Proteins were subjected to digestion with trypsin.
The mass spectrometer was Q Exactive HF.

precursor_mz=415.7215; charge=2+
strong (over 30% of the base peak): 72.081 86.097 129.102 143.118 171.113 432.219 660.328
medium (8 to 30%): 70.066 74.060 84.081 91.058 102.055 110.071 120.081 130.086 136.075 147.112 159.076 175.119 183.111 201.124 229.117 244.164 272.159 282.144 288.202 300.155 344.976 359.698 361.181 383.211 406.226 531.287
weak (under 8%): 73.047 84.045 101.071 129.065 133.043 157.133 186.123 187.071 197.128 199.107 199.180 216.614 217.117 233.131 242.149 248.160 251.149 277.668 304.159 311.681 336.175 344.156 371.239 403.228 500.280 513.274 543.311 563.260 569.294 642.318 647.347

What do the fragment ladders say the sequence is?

In neutral form, the 2+ precursor at m/z 415.7215 has a mass of 829.428 Da.

y series, read from the C-terminus, starting from water plus a proton (19.018):
y1 175.119: +156.101 = R
y2 304.159: +129.040 = E
y3 361.181: +57.022 = G
y4 432.219: +71.038 = A
y5 531.287: +99.068 = V
y6 660.328: +129.041 = E
From the last y ion to the whole peptide (MH+): 170.11 = tentatively A + V, or G + L/I, order unknown

Stepping through the b ions from the N-terminus, beginning from a proton (1.007):
b2 171.113: +170.106 = tentatively A + V, or G + L/I, order unknown
b3 300.155: +129.042 = E

Partial sequence: [170.106]EVAGER.

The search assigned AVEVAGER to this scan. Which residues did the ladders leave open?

170.106: AV, 170.106 by calculation
Whole peptide: calculated 829.429 Da, measured 829.428.

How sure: confident
Fragment matches: 72.08 imm. V; 84.05 imm. E-H2O; 101.07 internal AG-CO; 102.06 imm. E; 129.07 internal AG; 143.12 a2; 159.08 internal GE-CO; 171.11 b2; 175.12 y1; 187.07 internal GE; 201.12 internal VE-CO; 216.61 y4++; 229.12 internal VE; 272.16 a3; 282.14 b3-H2O; 300.16 b3; 304.16 y2; 344.16 y3-NH3; 361.18 y3; 432.22 y4; 513.27 y5-H2O; 531.29 y5; 642.32 y6-H2O; 660.33 y6